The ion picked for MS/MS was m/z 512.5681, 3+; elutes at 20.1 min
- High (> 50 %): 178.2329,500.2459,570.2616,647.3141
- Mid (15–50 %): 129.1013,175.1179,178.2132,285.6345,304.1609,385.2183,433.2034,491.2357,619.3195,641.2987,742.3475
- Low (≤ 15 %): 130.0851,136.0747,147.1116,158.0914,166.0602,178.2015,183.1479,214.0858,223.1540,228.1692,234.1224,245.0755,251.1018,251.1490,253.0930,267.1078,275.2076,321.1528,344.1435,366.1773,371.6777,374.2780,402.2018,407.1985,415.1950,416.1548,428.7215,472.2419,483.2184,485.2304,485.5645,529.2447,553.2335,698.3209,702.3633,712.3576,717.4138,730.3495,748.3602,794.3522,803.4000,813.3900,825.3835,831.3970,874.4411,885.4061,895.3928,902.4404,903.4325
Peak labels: 175.1179: y1+, 304.1609: y2+, 433.2034: y3+, 570.2616: y4+, 285.6345: y4++, 641.2987: y5+, 321.1528: y5++, 742.3475: y6+, 371.6777: y6++, 385.2183: b3+, 500.2459: b4+, 647.3141: b5+, 794.3522: b6+, 895.3928: b7+, 158.0914: y1-NH3+, 415.1950: y3-H2O+, 553.2335: y4-NH3+, 825.3835: y7-CH4SO+, 483.2184: b4-NH3+, 730.3495: b6-CH4SO+, 831.3970: b7-CH4SO+, 902.4404: b8-CH4SO+, 619.3195: a5+, 491.2357: p-CH4SO+++, 267.1078: HE internal, 344.1435: IDD internal
Best match: RIDDFM(+15.99)TAHEER
Confidence in the match: 99%
Alternatives: none
Elemental formula: C63H98N20O23S
Error: -0.6 ppm
Cleavages seen: 9 of 11
Measured neutral mass: 1534.682 Da

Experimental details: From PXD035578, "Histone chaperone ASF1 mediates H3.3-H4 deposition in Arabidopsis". This sample is of Arabidopsis thaliana origin. Sample details: strain: Col-0; method: IP-MS, 140 min gradient, Orbitrap. Enzyme: trypsin. Fragmentation method: HCD.